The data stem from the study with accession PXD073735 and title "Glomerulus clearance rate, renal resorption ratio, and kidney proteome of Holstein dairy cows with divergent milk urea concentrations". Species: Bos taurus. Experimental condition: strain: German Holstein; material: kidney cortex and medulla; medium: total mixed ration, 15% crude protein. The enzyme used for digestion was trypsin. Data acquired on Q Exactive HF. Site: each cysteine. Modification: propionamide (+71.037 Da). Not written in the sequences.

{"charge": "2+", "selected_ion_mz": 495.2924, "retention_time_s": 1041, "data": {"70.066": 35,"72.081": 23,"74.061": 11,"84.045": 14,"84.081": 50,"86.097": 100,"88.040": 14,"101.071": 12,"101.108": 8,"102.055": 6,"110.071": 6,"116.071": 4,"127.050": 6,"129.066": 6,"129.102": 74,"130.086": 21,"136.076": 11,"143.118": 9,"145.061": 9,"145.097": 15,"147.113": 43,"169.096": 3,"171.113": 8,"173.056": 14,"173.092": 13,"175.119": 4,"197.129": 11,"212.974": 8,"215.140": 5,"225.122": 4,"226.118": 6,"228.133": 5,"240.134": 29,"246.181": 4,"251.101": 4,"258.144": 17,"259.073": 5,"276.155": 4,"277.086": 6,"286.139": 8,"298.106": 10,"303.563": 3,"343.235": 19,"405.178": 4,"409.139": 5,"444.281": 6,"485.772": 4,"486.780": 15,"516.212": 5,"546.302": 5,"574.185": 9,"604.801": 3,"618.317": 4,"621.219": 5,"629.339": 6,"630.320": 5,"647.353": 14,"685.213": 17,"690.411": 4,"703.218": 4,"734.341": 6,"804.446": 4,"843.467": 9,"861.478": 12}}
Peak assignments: {"y_1 +K": 147.113, "y_2 +V": 246.181, "y_3 +P": 343.235, "y_4 +T": 444.281, "y_6 +FV": 690.411, "y_7 +N": 804.446, "y_8 +G": 861.478, "b_5": 546.302, "b_6 +T": 647.353, "b_8 +PV": 843.467, "y_1-H2O": 129.102, "y_1-NH3": 130.086, "b_2-NH3": 169.096, "b_6-H2O": 629.339, "b_6-NH3": 630.320, "a_1": 101.108, "precursor-NH3²⁺": 486.780, "Imm-P": 70.066, "Imm-V": 72.081, "Imm-T": 74.061, "Imm-K-NH3": 84.081}
Sequence: KGNFVTPVK
P(correct): 0.99
Precursor mass error: -0.3 ppm | Matched intensity: 46% | Backbone bonds with an ion: 7 of 8 | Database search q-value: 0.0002